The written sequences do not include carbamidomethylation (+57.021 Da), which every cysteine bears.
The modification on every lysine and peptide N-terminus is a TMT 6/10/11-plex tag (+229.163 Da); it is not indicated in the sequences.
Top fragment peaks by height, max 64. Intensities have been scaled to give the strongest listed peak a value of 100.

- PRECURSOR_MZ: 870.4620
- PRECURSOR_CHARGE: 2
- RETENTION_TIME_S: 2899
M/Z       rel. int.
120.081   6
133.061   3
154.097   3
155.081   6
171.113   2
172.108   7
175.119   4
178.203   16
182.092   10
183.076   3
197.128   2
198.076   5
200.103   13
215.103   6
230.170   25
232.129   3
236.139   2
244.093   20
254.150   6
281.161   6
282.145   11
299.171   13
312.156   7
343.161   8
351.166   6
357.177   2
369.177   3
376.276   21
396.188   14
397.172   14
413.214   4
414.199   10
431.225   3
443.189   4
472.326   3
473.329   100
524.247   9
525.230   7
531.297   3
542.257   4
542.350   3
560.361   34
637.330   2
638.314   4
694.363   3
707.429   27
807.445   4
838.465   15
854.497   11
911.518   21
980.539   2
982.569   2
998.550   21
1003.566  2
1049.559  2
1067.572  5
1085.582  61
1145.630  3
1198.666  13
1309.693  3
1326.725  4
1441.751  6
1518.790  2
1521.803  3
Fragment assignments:
175.119  y1
531.297  b3
694.363  b4
807.445  b5
1067.572  b7
982.569  y8-CH4SO
1145.630  y9-CH4SO
1003.566  b7-CH4SO
1049.559  b7-H2O
838.465  parent-CH4SO 2+
230.170  whole tag
Candidate: TAEYILM(ox)LQQER
Assignment confidence: 90%
Modified residues: oxidation on M7; Formula: C73[13C]4H127N18[15N]O24S; Calculated monoisotopic mass: 1738.9127 Da; Mass error: -1.8 ppm; Cleavages seen: 5 of 11; Neutral mass: 1738.909 Da

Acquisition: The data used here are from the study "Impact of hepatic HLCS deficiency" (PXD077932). The sample comes from Mus musculus. Conditions of this sample: run type: fraction series; material: liver; genotype: Hlcs floxed; time: 24 h fasted; tmt mix: eGFP-injected control and iCre-injected Hlcs liver knockout; fraction: 2. Protease used: trypsin. The measurements used Orbitrap Fusion Lumos as the mass spectrometer and HCD for fragmentation.